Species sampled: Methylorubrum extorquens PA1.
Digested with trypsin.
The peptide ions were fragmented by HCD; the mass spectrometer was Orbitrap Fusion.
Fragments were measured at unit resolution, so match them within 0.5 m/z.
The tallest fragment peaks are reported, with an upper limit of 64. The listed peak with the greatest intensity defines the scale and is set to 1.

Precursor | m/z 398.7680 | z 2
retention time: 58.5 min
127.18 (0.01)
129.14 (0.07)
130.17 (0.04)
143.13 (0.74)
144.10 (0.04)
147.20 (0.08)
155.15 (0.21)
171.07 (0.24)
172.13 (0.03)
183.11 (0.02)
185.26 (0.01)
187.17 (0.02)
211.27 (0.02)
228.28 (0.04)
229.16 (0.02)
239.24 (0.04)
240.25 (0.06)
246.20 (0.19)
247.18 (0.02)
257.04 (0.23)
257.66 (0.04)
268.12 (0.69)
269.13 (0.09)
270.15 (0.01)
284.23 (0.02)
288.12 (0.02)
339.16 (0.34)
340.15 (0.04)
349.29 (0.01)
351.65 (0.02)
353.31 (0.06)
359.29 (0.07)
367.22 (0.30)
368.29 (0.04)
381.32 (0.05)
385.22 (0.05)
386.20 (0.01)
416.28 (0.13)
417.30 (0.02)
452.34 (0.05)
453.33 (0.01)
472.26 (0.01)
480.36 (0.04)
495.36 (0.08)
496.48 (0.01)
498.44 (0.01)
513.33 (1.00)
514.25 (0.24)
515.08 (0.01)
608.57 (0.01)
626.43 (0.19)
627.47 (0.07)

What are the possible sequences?
GLIPGLVK
Conf.: 99%

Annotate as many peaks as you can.
129.14 y1-H2O; 143.13 a2; 147.20 y1; 171.07 b2; 228.28 y2-H2O; 246.20 y2; 257.04 y5(2+); 284.23 b3; 353.31 a4; 359.29 y3; 381.32 b4; 416.28 y4; 417.30 y4 isotope; 495.36 y5-H2O; 496.48 y5-H2O isotope; 513.33 y5; 514.25 y5 isotope; 626.43 y6; 627.47 y6 isotope

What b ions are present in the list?
b2, b3 and b4.

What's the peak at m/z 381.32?
The peak at m/z 381.32 is the ion b4, which here means the first 4 residues (GLIP), charge 1+.

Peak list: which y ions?
y1, y2, y3, y4, y5 and y6.

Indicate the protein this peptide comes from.
Small ribosomal subunit protein uS14 (rpsN, A9W4S7), residues 91 to 98.